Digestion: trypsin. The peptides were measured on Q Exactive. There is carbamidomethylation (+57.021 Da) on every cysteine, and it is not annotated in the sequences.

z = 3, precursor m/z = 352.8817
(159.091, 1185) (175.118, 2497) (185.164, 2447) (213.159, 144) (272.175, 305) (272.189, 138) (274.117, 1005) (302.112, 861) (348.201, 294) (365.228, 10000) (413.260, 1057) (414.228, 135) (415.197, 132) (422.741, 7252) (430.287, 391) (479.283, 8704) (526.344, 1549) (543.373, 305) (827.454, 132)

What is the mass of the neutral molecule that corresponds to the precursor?
(m/z − 1.00728) × 3 = 1055.623 Da.

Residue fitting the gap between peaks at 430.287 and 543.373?
A residue mass of 113.084, that of leucine or isoleucine (L/I), matches the observed gap of 113.086.

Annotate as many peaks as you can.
[(175.12, "y(1) +R"), (430.29, "y(3) +VR"), (543.37, "y(4) +I"), (272.19, "y(4) 2+"), (365.23, "y(5) 2+ +W"), (422.74, "y(6) 2+ +D"), (479.28, "y(7) 2+ +L"), (213.16, "b(2) +VL"), (413.26, "y(3)-NH3"), (526.34, "y(4)-NH3"), (827.45, "y(6)-NH3"), (414.23, "y(6)-NH3 2+"), (185.16, "a(2)"), (274.12, "int DW-CO"), (302.11, "int DW"), (415.20, "int LDW"), (159.09, "W immonium")]

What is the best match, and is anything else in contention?
* VLDWIVRR: 0.99

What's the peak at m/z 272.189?
The peak at m/z 272.189 is y(4) 2+: the last 4 residues (IVRR), charge 2+.

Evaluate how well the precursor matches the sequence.
Since the calculated m/z is 352.8819, the error works out to -0.7 ppm.